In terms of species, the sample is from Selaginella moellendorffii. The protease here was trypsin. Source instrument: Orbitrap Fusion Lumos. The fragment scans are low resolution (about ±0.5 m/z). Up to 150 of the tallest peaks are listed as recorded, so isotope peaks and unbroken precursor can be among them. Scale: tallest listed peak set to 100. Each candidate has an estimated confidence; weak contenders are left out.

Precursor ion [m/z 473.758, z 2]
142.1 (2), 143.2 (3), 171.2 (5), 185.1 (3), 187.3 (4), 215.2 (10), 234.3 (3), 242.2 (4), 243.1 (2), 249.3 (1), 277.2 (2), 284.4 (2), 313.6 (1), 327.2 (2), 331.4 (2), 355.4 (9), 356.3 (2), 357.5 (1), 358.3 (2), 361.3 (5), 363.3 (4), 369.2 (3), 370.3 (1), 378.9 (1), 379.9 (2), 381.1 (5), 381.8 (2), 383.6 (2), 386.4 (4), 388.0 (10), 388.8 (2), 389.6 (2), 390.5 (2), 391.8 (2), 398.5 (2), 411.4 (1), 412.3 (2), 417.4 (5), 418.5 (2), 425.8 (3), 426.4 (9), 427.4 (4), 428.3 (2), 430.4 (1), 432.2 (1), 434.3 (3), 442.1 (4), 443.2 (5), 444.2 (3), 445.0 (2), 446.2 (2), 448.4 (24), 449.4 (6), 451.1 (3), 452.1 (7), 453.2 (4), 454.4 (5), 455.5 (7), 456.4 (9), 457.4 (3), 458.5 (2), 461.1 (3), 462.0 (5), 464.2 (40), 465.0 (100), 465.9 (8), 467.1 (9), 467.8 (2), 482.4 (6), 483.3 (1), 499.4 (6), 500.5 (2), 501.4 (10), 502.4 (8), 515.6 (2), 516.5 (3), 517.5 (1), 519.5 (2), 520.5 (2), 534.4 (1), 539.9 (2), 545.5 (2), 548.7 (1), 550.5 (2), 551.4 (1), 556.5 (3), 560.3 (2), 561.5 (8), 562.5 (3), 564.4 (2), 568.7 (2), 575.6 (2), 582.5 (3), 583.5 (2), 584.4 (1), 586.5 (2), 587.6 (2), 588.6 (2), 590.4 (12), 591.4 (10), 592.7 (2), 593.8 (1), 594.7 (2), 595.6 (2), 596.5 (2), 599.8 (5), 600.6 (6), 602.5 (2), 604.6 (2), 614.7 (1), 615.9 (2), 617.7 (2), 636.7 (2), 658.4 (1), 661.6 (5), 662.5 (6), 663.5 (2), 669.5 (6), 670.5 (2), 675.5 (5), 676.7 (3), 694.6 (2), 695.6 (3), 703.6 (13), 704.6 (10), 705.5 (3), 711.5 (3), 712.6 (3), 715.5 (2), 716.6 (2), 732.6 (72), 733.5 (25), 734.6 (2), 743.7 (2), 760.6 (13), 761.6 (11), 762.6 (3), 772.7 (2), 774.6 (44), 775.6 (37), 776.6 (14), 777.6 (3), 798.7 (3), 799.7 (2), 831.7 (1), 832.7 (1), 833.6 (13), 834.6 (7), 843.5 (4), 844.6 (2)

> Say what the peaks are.
187.3: a2
215.2: b2
361.3: y2
386.4: b4
448.4: y3
449.4: y3 isotope
465.0: parent-H2O^2+
482.4: b5-NH3
483.3: b5-NH3 isotope
499.4: b5
500.5: b5 isotope
561.5: y4
562.5: y4 isotope
675.5: y5
732.6: y6
733.5: y6 isotope
833.6: y7
834.6: y7 isotope

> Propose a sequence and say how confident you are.
LTGNLSWR [99%]